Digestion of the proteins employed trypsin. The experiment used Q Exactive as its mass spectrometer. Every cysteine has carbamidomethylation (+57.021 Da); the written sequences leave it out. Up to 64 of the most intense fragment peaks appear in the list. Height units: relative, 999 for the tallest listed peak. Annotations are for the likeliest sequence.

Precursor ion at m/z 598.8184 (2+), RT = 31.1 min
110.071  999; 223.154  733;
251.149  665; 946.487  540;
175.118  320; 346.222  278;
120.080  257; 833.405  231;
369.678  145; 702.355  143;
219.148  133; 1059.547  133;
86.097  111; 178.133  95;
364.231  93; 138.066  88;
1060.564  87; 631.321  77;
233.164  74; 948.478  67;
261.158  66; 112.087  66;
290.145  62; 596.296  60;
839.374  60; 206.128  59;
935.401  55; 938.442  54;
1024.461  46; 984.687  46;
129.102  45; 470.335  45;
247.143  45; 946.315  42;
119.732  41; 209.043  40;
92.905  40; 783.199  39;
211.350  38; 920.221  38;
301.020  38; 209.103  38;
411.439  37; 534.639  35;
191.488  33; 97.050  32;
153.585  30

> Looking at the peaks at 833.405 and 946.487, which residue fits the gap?
Difference 113.082, in line with leucine or isoleucine (L/I) (residue mass 113.084).

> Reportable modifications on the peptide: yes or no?
No modifications to list.

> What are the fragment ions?
m/z 86.10: immonium L/I
m/z 110.07: immonium H
m/z 112.09: immonium R-NH3
m/z 120.08: immonium F
m/z 175.12: y1
m/z 209.10: int AH
m/z 223.15: a2
m/z 251.15: b2
m/z 346.22: b3-H2O
m/z 364.23: b3
m/z 631.32: y5
m/z 702.36: y6
m/z 833.41: y7
m/z 946.49: y8

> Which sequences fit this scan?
{"HLLMAHTAFR": "confident"}

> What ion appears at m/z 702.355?
m/z 702.355 is assigned as y6, that is, the last 6 residues (AHTAFR), charge 1+.